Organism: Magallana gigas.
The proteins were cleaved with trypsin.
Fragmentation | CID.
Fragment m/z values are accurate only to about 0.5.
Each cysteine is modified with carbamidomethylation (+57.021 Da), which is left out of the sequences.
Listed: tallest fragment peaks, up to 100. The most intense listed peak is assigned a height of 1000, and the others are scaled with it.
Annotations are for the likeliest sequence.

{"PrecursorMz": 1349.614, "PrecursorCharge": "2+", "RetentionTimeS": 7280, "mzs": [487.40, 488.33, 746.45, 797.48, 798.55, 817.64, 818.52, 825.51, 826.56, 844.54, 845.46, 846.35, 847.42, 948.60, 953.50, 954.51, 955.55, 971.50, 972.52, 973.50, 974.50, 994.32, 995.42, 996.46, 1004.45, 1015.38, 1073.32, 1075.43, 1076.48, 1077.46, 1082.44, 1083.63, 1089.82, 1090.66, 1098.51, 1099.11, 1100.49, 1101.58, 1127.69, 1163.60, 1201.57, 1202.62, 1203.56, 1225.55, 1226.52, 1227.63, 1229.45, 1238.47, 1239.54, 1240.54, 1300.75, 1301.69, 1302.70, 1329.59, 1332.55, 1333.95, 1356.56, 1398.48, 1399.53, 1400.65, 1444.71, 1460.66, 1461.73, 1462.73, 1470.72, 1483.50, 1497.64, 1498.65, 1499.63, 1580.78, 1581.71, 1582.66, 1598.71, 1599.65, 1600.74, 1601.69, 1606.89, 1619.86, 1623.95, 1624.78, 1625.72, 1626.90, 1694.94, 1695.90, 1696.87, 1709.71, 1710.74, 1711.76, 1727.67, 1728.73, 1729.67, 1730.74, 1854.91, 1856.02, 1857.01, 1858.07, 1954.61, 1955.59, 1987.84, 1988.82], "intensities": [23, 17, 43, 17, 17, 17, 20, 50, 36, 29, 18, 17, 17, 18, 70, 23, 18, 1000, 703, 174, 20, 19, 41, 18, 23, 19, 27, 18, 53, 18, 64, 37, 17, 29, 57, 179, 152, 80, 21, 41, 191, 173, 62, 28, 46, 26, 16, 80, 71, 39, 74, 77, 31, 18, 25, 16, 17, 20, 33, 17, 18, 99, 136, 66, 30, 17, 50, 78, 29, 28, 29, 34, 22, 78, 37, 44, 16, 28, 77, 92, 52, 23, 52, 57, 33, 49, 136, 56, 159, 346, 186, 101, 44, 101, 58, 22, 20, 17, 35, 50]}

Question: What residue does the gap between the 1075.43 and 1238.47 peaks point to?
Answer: The match is tyrosine (Y): gap 163.04, residue mass 163.06.

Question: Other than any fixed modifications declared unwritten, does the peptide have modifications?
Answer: No.

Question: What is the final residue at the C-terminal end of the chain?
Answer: K, lysine.

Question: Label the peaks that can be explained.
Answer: 487.40 y5; 746.45 y8; 971.50 y11; 1100.49 y12; 1201.57 y13; 1300.75 y14; 1460.66 y15; 1854.91 y18; 1098.51 y21++; 1004.45 b8; 1075.43 b9; 1238.47 b10; 1398.48 b11; 1497.64 b12; 1598.71 b13; 1727.67 b14; 953.50 y11-H2O; 1082.44 y12-H2O; 1709.71 b14-H2O; 972.52 y11 iso1; 1083.63 y12-H2O iso1; 1101.58 y12 iso1; 1202.62 y13 iso1; 1239.54 b10 iso1

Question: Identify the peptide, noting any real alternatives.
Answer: MIEEPLMCAYCVTEPGAGSDVAGIK, 0.99

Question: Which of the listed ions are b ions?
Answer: b8, b9, b10, b11, b12, b13 and b14.

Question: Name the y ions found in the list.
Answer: y5, y8, y11, y12, y13, y14, y15, y18 and y21.